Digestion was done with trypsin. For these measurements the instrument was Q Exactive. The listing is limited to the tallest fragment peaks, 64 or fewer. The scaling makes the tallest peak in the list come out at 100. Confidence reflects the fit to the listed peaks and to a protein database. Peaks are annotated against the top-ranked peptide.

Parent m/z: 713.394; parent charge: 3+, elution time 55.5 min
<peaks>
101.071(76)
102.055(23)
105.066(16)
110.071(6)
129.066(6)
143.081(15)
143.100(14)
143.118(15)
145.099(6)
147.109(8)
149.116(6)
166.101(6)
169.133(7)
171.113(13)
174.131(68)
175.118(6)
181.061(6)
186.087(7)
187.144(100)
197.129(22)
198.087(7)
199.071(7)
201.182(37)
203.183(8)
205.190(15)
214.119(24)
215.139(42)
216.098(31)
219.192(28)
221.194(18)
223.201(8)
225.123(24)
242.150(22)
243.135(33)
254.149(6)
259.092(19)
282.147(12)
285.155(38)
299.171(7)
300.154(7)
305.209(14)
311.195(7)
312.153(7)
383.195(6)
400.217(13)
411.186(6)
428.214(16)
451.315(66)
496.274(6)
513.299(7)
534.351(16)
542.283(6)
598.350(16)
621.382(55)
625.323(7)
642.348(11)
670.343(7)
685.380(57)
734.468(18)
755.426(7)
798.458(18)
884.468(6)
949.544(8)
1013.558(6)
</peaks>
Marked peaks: 451.32 [y1 +K[iTRAQ8plex]], 598.35 [y2 +M[Oxidation]], 685.38 [y3 +S], 798.46 [y4 +L], 1013.56 [y6 +SQ], 215.14 [b2 +TL], 400.22 [b4 +QG], 513.30 [b5 +L], 642.35 [b6 +E], 755.43 [b7 +I], 884.47 [b8 +E], 534.35 [y2-CH4SO], 621.38 [y3-CH4SO], 734.47 [y4-CH4SO], 197.13 [b2-H2O], 383.20 [b4-NH3], 496.27 [b5-NH3], 625.32 [b6-NH3], 187.14 [a2], 299.17 [internal LQG], 300.15 [internal GLE], 428.21 [internal QGLE], 101.07 [imm(Q)], 102.06 [imm(E)], 305.21 [whole tag]
Candidate sequences:
#1 TLQGLEIELQSQLSM[Oxidation]K[iTRAQ8plex]: 95%
Elemental formula: C85[13C]7H160N23[15N]O31S | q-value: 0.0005 | Measured neutral mass: 2137.160 Da